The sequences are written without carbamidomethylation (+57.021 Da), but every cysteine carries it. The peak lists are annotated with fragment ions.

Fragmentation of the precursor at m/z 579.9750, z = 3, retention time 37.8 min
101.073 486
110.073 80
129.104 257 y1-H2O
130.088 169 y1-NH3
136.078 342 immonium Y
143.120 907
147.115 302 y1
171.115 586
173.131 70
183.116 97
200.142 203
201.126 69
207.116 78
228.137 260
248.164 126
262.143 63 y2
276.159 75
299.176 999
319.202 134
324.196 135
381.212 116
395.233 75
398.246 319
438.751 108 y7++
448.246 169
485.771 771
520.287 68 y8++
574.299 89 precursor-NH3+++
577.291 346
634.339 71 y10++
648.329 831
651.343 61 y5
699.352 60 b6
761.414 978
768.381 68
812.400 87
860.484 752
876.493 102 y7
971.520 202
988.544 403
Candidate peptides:
1) NNNKVEYPKEFLDK [90%]
Formula: C78H120N20O25
Intensity explained: 15%
Protein: Glycosyl transferase family 1 domain-containing protein (CNY62_04685, A0A1D2LXV5)
Stretches of unproven order: N1-K4, V5-E6, P8-K9, E10-L12
Probably co-isolated: AVQVLAEEATK (2+, m/z 579.83): b2 = 171.115 | y2 = 248.164 | b3 = 299.176 | y3 = 319.202 | b4 = 398.246 | y4 = 448.246 | y5 = 577.291 | y6 = 648.329 | y7 = 761.414 | y8 = 860.484 | y9 = 988.544

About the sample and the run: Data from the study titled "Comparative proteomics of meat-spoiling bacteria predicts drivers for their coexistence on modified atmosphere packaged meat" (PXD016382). Sample details: material: bacterial cells; medium: meat simulation medium; time: exponential growth phase. Cleavage enzyme: trypsin. The peptide ions were fragmented by HCD; the mass spectrometer was Q Exactive HF-X.